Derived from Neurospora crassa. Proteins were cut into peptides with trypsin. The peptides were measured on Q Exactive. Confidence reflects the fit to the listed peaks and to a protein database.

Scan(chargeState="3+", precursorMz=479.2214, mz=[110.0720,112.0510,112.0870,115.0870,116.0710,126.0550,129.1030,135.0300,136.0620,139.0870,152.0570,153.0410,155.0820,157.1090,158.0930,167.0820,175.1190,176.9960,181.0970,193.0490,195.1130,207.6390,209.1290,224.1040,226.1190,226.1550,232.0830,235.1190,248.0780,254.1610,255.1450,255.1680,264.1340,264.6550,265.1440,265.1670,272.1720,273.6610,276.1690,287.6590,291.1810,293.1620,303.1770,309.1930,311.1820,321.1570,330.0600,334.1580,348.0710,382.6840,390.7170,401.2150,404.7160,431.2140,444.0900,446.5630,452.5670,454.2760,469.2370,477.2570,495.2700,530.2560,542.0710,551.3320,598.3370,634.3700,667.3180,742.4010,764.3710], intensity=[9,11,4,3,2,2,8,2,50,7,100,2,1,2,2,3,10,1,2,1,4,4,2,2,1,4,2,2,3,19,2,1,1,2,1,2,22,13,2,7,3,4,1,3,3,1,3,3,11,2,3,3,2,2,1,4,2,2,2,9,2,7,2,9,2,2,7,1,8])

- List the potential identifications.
  1) RPGPS[+79.9663]PPHEEPR	99%

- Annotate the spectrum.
  y2 = 272.1720 | b2 = 254.1610 | y1 = 175.1190 | imm(H) = 110.0720 | b5-H3PO4 = 477.2570 | y6 = 764.3710 | y5 = 667.3180 | b6-H3PO4^2 = 287.6590 | y4 = 530.2560 | parent-H3PO4^3 = 446.5630 | imm(R-NH3) = 112.0870 | b3 = 311.1820 | y5^2 = 334.1580 | y3 = 401.2150 | y6^2 = 382.6840 | y2-NH3 = 255.1450 | y1-H2O = 157.1090 | y7^2 = 431.2140 | b8-H3PO4^2 = 404.7160 | b9-H3PO4^2 = 469.2370 | y1-NH3 = 158.0930

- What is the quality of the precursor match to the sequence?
  Theoretical m/z = 479.2208, thus error = +1.3 ppm.